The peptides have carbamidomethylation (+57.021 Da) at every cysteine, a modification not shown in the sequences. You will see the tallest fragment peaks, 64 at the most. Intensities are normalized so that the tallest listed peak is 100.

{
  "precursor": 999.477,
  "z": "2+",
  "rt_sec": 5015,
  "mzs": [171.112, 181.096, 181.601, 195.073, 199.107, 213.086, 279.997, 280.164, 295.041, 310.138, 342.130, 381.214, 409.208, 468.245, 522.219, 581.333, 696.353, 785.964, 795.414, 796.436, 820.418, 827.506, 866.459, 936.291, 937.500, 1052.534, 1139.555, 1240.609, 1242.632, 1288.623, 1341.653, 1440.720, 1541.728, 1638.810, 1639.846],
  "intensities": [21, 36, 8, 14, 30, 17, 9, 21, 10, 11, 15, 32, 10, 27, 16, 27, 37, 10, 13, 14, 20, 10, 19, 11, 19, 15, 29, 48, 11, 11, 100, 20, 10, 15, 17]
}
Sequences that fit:
* ETEPTVTTSDAAVDLSSFK	almost certain, 99%
Elemental formula: C85H136N20O35 | Monoisotopic mass: 1996.9477 Da | Explained intensity: 71% | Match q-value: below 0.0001 | Source protein: Multiple PDZ domain protein (MPDZ, O75970) | Residues: 1461-1479
What each peak is: 171.112 is int AV; 181.096 is int PT-H2O; 199.107 is int PT; 213.086 is b2-H2O; 342.130 is b3-H2O; 381.214 is y3; 468.245 is y4; 581.333 is y5; 696.353 is y6; 795.414 is y7; 866.459 is y8; 937.500 is y9; 1052.534 is y10; 1139.555 is y11; 1240.609 is y12; 1341.653 is y13; 1440.720 is y14; 1638.810 is y16

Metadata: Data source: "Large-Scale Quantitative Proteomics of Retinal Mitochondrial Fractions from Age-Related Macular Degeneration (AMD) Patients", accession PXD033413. The sample analysed here came from Homo sapiens. The sample: material: retinal pigment epithelium, organelle-enriched fraction; clinical group: early AMD (Minnesota Grading System stage 2). Enzyme: trypsin. Recorded on Orbitrap Fusion Lumos.